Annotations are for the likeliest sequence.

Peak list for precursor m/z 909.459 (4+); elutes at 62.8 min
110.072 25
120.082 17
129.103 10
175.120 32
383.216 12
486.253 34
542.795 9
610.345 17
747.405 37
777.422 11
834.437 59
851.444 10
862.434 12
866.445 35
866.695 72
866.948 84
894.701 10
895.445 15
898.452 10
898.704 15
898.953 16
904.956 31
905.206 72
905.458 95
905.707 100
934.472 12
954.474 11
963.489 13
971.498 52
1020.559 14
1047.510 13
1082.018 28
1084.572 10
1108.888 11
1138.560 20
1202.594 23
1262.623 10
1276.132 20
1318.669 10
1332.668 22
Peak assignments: imm(H) at 110.072, imm(F) at 120.082, y1 at 175.120, y3 at 383.216, y8(2+) at 486.253, y9(2+) at 542.795, y5 at 610.345, y6 at 747.405, y20(3+) at 777.422, y7 at 834.437, y30(4+) at 866.445, y30(4+)+i at 866.695, y30(4+)+2i at 866.948, p-18(4+) at 904.956, p-17(4+) at 905.206, p-17(4+)+i at 905.458, p-17(4+)+2i at 905.707, b25(3+) at 934.472, y8-17 at 954.474, y8 at 971.498, b20(2+) at 1082.018, b21(2+) at 1138.560, b22(2+) at 1202.594, b23(2+) at 1276.132, b24(2+) at 1332.668
Putative IDs:
* GDQAFTEREAAEIMRDIGTAIQFLHSHNIAHR 90%
Modified residues: none
Calculated mass: 3633.7859 Da
Backbone bonds with an ion: 12 of 31
Species: Homo sapiens
Residues whose order the peaks leave open: G1-D2, Q3-E12, I13-A20, N28-I29, A30-H31

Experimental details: Sample species: Homo sapiens. Digestion: trypsin. Peptide fragmentation: HCD.